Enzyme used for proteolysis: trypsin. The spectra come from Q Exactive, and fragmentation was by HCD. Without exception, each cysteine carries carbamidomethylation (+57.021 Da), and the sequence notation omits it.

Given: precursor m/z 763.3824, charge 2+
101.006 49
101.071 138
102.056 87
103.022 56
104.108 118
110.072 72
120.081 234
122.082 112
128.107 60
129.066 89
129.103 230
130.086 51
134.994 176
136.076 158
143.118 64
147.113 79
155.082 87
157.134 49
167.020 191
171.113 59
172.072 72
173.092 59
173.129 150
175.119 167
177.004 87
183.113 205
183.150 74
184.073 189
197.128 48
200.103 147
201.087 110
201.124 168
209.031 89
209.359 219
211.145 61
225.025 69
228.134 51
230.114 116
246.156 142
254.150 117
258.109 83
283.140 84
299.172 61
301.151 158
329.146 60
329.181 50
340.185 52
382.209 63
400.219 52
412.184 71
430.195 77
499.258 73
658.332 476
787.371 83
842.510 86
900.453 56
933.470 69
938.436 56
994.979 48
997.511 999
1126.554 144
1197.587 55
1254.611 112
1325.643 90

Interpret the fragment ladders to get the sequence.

The neutral mass calculated from the precursor m/z 763.3824 and charge 2+ is 1524.750 Da.

y series, C-terminal end first, starting from the mass of water plus a proton (19.018):
y1 175.119: +156.101 = R
y2 246.156: +71.037 = A
y ion 658.332: +412.176 = an unassigned stretch
y ion 787.371: +129.039 = E
y ion 900.453: +113.082 = L/I
y ion 997.511: +97.058 = P
y ion 1126.554: +129.043 = E
y ion 1197.587: +71.033 = A
y ion 1254.611: +57.024 = G
y ion 1325.643: +71.032 = A
How far from the last y ion to MH+? 200.11 = a gap consistent with L/I + S, or T + V

b ions in order from the N-terminus, measured from a proton (1.007):
b2 201.124: +200.117 = a gap consistent with L/I + S, or T + V
b ion 329.181: +128.057 = a gap consistent with Q, or A + G
b ion 400.219: +71.038 = A

What the steps support is [gap 200.117]AGAEPLE[gap 412.176]AR; they leave the rest open. L is written for L/I.

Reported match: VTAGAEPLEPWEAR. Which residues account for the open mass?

- VT: calculated 200.116, observed 200.117
- PWE: calculated 412.175, observed 412.176
Peptide mass: 1524.757 Da (calculated).

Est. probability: 0.90
Explained peaks: y8 = 997.51, y5 = 658.33, b2-H2O = 183.11, b2 = 201.12, y1 = 175.12, internal TAGA = 301.15, a2 = 173.13, internal AGA = 200.10, y9 = 1126.55, y2 = 246.16, internal AG-CO = 101.07, b3-H2O = 254.15, internal TAG = 230.11, y11 = 1254.61, internal AE = 201.09, y12 = 1325.64, internal AG = 129.07, internal TA-H2O = 155.08, E immonium = 102.06, y6 = 787.37, internal GAE = 258.11, internal PL-CO = 183.15, y8^2 = 499.26, b5-H2O = 382.21, internal PL = 211.15, internal AGAE = 329.15, internal TA = 173.09, y7 = 900.45, y10 = 1197.59, b5 = 400.22, internal EPL = 340.19, b4 = 329.18